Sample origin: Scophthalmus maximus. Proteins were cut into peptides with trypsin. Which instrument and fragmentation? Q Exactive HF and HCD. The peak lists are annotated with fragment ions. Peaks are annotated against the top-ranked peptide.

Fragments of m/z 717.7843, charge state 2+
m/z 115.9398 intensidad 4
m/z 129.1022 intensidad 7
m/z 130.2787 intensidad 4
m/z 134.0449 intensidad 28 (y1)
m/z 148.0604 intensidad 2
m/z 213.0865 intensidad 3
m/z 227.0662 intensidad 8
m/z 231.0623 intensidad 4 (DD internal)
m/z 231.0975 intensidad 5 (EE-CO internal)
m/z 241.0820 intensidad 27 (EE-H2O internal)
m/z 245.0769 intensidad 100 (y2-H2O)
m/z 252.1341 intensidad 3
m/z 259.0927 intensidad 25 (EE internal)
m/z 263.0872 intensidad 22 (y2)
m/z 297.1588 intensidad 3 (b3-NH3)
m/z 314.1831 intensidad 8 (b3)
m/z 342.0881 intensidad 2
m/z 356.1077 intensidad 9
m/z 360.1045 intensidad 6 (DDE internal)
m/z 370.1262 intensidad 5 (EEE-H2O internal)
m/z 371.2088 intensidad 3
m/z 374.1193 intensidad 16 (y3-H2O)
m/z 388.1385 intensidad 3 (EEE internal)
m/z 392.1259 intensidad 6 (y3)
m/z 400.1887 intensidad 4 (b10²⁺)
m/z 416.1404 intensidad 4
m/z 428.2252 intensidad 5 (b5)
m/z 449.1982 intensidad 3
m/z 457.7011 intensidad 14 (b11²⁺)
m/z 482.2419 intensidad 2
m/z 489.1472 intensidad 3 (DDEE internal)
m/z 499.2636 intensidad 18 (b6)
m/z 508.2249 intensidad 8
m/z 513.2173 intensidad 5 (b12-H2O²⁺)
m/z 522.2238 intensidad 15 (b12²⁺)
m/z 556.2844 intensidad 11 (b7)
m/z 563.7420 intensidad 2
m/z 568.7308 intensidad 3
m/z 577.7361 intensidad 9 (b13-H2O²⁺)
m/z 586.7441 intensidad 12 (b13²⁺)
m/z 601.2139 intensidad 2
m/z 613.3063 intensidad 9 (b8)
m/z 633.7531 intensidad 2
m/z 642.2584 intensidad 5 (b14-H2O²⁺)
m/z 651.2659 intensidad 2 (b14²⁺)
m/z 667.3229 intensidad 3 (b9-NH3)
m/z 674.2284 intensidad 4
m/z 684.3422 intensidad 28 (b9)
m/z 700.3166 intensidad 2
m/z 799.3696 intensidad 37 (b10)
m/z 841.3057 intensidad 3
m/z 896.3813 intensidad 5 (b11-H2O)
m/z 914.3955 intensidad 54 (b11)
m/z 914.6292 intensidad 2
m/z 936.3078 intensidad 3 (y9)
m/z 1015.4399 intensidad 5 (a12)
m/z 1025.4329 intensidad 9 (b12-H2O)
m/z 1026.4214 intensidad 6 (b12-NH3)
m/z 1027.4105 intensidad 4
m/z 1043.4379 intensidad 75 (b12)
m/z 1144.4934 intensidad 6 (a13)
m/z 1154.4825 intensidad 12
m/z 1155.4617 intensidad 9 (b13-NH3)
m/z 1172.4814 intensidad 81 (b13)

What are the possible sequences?
  KGQGGAGGADDEEED: 99%

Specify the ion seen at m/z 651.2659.
At m/z 651.2659: b14²⁺, corresponding to the first 14 residues (KGQGGAGGADDEEE), charge 2+.

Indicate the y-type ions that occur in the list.
y1, y2, y3 and y9.

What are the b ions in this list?
b3, b5, b6, b7, b8, b9, b10, b11, b12, b13 and b14.